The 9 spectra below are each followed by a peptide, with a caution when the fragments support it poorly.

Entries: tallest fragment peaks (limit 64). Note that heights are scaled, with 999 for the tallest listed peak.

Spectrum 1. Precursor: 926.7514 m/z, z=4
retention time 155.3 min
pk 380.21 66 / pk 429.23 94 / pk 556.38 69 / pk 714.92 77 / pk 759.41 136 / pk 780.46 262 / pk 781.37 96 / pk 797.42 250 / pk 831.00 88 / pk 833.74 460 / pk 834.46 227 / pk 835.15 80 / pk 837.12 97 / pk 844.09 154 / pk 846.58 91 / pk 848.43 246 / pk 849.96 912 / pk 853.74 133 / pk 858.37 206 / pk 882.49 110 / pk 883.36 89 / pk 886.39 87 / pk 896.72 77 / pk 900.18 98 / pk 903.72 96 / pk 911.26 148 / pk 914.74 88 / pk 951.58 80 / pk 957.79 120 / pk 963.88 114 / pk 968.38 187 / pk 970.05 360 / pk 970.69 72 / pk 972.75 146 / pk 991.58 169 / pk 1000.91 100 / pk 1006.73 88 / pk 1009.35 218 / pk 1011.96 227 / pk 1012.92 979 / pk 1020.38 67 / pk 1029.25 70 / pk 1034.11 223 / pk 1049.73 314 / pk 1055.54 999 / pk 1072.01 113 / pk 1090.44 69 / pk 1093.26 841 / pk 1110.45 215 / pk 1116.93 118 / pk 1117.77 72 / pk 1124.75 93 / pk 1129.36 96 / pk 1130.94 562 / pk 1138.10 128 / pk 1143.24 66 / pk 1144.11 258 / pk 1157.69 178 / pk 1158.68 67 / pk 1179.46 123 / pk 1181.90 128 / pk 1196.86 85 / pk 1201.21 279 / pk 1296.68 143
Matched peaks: no ion series assigned
Ranking: no peptide assigned

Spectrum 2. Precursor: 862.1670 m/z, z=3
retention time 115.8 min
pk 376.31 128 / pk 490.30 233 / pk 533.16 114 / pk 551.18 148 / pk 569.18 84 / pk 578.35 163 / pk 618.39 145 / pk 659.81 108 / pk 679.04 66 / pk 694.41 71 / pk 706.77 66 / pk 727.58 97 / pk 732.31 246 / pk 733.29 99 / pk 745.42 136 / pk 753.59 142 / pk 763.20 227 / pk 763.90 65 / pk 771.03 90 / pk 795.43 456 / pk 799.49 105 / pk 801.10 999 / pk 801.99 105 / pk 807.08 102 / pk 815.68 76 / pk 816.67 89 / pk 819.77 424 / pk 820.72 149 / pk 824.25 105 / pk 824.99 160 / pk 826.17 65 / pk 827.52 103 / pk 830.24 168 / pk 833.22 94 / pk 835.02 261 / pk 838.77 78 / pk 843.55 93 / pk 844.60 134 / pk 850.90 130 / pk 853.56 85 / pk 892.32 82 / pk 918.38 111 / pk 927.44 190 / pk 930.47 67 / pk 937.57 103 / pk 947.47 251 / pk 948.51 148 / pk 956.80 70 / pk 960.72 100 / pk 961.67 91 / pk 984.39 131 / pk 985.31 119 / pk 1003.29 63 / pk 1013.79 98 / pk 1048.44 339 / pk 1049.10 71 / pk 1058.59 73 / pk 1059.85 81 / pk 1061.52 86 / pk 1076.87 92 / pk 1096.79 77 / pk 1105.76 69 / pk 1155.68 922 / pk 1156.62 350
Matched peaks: 376.31 y1 | 490.30 y3 | 618.39 y4 | 732.31 y5 | 947.47 y7 | 1003.29 y14++ | 1059.85 y15++ | 801.10 y18+++ | 838.77 y19+++ | 937.57 b7 | 763.20 b12++ | 819.77 b13++ | 984.39 b16++ | 1048.44 b17++ | 1076.87 b18++ | 930.47 y7-NH3 | 1155.68 y9-H2O | 733.29 y5 iso1 | 948.51 y7 iso1 | 1156.62 y9-H2O iso1
Ranking:
- ALPGQLK(+229.16)PFETLLSQNQGGK(+229.16), very high

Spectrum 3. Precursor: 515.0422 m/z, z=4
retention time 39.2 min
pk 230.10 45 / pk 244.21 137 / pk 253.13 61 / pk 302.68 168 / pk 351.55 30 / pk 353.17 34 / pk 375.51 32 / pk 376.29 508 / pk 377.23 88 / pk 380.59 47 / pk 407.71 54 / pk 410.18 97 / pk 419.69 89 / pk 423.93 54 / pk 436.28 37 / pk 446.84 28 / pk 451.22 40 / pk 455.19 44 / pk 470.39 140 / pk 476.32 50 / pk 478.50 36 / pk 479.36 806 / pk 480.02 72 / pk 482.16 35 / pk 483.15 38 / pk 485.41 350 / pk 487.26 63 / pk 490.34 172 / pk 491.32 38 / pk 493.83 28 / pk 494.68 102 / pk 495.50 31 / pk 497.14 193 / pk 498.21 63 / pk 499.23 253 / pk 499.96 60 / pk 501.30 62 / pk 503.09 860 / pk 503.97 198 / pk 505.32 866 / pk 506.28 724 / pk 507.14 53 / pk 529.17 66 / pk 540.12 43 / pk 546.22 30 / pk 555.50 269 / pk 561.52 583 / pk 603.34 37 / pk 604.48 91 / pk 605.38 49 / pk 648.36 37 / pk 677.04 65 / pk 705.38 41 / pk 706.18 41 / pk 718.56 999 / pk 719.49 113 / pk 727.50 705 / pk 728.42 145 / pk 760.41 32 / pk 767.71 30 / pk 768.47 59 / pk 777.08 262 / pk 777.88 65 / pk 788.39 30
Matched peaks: 376.29 y1 | 505.32 y2 | 604.48 y3 | 302.68 y3++ | 705.38 y4 | 455.19 b2 | 727.50 b12++ | 485.41 b12+++ | 777.08 b13++ | 718.56 b12-H2O++ | 377.23 y1 iso1
Ranking:
- K(+229.16)PM(+15.99)VLGHEASGTVEK(+229.16), moderate
- (+229.16)-KPM(+15.99)VLGHEASGTVEK(+229.16), very low

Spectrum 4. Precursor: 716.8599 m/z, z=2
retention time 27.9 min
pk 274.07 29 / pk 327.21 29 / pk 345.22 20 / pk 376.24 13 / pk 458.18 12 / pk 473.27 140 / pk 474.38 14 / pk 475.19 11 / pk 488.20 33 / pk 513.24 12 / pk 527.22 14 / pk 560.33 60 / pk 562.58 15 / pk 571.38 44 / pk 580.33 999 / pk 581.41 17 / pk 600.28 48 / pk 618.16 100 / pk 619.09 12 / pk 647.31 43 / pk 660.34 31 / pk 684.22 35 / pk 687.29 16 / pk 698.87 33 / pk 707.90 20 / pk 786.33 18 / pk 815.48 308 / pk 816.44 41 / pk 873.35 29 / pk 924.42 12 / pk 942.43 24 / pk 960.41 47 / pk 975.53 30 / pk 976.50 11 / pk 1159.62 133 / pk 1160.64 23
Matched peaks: 376.24 y1 | 473.27 y2 | 560.33 y3 | 647.31 y4 | 815.48 y6 | 975.53 y7 | 488.20 y7++ | 1159.62 y9 | 580.33 y9++ | 660.34 y10++ | 274.07 b2 | 458.18 b4 | 618.16 b5 | 786.33 b7 | 873.35 b8 | 960.41 b9 | 571.38 y9-H2O++ | 600.28 b5-H2O | 942.43 b9-H2O | 474.38 y2 iso1 | 619.09 b5 iso1 | 816.44 y6 iso1 | 976.50 y7 iso1 | 1160.64 y9 iso1
Ranking:
- LC(+57.02)PSC(+57.02)PASSPK(+229.16), very high

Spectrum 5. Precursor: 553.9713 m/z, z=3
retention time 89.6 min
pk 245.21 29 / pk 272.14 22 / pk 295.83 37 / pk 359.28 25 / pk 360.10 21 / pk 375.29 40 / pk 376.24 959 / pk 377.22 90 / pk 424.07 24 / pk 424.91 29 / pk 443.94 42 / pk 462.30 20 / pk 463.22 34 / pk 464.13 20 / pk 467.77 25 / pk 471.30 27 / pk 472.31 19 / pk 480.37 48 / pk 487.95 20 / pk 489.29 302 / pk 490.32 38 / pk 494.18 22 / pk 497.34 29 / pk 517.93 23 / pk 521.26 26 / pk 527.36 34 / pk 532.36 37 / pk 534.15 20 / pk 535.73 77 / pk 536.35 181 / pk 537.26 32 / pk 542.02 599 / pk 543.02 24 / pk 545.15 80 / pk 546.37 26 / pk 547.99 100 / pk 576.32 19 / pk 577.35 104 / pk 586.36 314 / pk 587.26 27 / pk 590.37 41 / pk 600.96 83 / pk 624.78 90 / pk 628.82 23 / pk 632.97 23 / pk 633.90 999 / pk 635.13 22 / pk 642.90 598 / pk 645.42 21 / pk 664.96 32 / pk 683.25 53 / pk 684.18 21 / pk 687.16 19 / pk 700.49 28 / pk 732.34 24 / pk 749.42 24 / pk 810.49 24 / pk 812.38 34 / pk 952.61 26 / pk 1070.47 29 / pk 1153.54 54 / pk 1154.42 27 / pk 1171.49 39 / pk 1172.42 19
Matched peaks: 376.24 y1 | 489.29 y2 | 590.37 y3 | 683.25 b6 | 812.38 b7 | 1070.47 b9 | 535.73 b9++ | 1171.49 b10 | 586.36 b10++ | 642.90 b11++ | 600.96 y8-H2O++ | 577.35 b10-H2O++ | 633.90 b11-H2O++ | 547.99 parent-H2O+++ | 377.22 y1 iso1 | 490.32 y2 iso1 | 684.18 b6 iso1 | 1172.42 b10 iso1
Ranking:
- ELAQQIEEETIK(+229.16), very high

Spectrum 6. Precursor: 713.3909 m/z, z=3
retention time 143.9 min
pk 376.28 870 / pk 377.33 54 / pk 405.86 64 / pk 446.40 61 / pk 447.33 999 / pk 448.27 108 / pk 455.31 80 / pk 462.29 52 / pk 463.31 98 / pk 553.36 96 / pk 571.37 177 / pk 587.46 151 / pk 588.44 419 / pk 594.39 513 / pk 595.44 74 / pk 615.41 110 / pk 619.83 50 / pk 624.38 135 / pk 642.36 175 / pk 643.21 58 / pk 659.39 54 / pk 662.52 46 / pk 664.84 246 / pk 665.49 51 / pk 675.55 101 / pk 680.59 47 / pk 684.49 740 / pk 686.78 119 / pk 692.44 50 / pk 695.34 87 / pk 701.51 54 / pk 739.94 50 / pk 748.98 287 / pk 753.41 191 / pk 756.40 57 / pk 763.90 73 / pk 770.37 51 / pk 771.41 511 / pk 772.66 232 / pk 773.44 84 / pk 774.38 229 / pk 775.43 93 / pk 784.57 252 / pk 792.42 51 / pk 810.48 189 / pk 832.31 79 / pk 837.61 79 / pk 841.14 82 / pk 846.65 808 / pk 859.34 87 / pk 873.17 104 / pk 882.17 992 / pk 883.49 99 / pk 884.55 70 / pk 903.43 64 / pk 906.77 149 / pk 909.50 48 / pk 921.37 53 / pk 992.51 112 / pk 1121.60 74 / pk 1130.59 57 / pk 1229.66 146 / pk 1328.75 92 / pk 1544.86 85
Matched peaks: 376.28 y1 | 447.33 y2 | 594.39 y3 | 810.48 y5 | 405.86 y5++ | 909.50 y6 | 455.31 y6++ | 684.49 y10++ | 748.98 y11++ | 784.57 y12++ | 841.14 y13++ | 571.37 b6 | 642.36 b7 | 771.41 b8 | 1130.59 b11 | 1229.66 b12 | 615.41 b12++ | 1328.75 b13 | 664.84 b13++ | 1544.86 b15 | 846.65 b16++ | 882.17 b17++ | 692.44 y4-NH3 | 792.42 y5-H2O | 675.55 y10-H2O++ | 739.94 y11-H2O++ | 553.36 b6-H2O | 624.38 b7-H2O | 753.41 b8-H2O | 763.90 b15-H2O++ | 837.61 b16-H2O++ | 873.17 b17-H2O++ | 377.33 y1 iso1 | 448.27 y2 iso1 | 595.44 y3 iso1 | 643.21 b7 iso1
Ranking:
- SLVASLAEPDFVVTDFAK(+229.16), very high

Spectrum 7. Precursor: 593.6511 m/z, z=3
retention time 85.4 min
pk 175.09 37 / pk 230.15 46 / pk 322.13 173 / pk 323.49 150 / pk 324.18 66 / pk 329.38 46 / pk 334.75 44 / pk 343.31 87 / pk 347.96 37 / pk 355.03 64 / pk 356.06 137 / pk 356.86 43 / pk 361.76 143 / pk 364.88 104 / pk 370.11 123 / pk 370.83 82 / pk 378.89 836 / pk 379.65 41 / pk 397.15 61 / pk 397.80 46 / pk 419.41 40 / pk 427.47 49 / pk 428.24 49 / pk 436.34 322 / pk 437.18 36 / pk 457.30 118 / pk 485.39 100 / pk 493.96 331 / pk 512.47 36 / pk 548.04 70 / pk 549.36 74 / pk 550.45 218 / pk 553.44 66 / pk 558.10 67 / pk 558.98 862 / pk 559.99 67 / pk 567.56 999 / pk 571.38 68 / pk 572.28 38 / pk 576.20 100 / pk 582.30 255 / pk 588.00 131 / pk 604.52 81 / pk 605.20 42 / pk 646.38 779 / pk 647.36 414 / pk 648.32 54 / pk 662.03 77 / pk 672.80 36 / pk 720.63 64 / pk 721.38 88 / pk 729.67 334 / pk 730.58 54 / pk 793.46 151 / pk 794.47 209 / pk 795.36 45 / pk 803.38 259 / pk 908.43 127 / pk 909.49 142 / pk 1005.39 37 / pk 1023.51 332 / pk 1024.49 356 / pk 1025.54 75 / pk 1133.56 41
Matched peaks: 175.09 y1 | 322.13 y2 | 549.36 y4 | 646.38 y5 | 793.46 y6 | 397.15 y6++ | 908.43 y7 | 1023.51 y8 | 512.47 y8++ | 662.03 y11++ | 457.30 b2 | 571.38 b3 | 343.31 b4++ | 378.89 b5++ | 436.34 b6++ | 493.96 b7++ | 1133.56 b8 | 567.56 b8++ | 672.80 b10++ | 729.67 b11++ | 803.38 b12++ | 553.44 b3-H2O | 588.00 parent-H2O+++ | 647.36 y5 iso1
Ranking:
- K(+229.16)VNNADDFPNLFR, high

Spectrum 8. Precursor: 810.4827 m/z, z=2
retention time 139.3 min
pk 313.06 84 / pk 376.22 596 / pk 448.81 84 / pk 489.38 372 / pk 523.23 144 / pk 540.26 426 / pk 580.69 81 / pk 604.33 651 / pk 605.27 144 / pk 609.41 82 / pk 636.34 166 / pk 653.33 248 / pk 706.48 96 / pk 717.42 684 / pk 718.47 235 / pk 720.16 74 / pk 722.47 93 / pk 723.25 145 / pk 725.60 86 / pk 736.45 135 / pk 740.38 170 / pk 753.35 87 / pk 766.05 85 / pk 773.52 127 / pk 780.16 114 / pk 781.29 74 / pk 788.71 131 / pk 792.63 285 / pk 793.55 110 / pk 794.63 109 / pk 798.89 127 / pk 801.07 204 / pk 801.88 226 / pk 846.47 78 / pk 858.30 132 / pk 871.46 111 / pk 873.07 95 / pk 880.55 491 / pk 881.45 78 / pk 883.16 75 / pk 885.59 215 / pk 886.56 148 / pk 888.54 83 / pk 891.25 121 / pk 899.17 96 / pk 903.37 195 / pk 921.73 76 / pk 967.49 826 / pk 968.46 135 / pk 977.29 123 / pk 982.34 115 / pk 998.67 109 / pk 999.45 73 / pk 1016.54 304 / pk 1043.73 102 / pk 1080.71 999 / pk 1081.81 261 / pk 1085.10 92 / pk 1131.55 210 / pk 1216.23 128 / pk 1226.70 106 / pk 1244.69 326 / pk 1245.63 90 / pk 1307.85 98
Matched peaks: 376.22 y1 | 489.38 y2 | 604.33 y3 | 717.42 y4 | 880.55 y5 | 967.49 y6 | 1080.71 y7 | 1307.85 y9 | 313.06 b3 | 540.26 b5 | 653.33 b6 | 740.38 b7 | 903.37 b8 | 1016.54 b9 | 1131.55 b10 | 1244.69 b11 | 523.23 b5-NH3 | 636.34 b6-NH3 | 722.47 b7-H2O | 1226.70 b11-H2O | 605.27 y3 iso1 | 718.47 y4 iso1 | 881.45 y5 iso1 | 968.46 y6 iso1 | 1081.81 y7 iso1 | 1245.63 b11 iso1
Ranking:
- LAQNILSYLDLK(+229.16), very high

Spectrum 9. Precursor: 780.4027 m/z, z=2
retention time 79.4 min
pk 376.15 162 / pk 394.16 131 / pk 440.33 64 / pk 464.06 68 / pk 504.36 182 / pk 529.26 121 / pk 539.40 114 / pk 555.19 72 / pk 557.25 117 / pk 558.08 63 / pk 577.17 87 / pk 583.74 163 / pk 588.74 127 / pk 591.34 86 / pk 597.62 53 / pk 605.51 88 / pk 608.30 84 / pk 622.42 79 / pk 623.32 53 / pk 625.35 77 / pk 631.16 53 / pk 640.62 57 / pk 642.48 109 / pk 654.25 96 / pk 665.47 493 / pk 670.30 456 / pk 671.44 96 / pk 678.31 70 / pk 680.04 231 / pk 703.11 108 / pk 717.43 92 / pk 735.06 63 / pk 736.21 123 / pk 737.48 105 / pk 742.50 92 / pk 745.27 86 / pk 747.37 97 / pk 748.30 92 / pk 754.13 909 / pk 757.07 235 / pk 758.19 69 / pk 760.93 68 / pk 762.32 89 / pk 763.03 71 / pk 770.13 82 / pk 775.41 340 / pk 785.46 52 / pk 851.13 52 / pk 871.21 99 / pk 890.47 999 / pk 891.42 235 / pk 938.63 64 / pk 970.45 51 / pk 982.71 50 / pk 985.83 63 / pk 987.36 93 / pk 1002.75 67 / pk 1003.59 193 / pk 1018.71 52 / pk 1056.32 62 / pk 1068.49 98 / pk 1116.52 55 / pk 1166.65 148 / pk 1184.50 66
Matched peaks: 504.36 y2 | 591.34 y3 | 678.31 y4 | 775.41 y5 | 890.47 y6 | 1003.59 y7 | 1166.65 y8 | 583.74 y8++ | 665.47 y9++ | 394.16 b3 | 557.25 b4 | 670.30 b5 | 785.46 b6 | 1056.32 b9 | 1184.50 b10 | 376.15 b3-H2O | 529.26 a4 | 671.44 b5 iso1 | 891.42 y6 iso1
Ranking:
- MVYYLDPSSQK(+229.16), very high

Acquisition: Taxonomy: Homo sapiens. Sample conditions: strain: SH-SY5Y; material: cell lysate; extract: streptavidin enrichment of probe-labelled proteins. The protein sample was treated with trypsin for digestion. Fragmentation was carried out by CID, with Orbitrap Fusion Lumos as the instrument. Fragment tolerance: 0.5 m/z.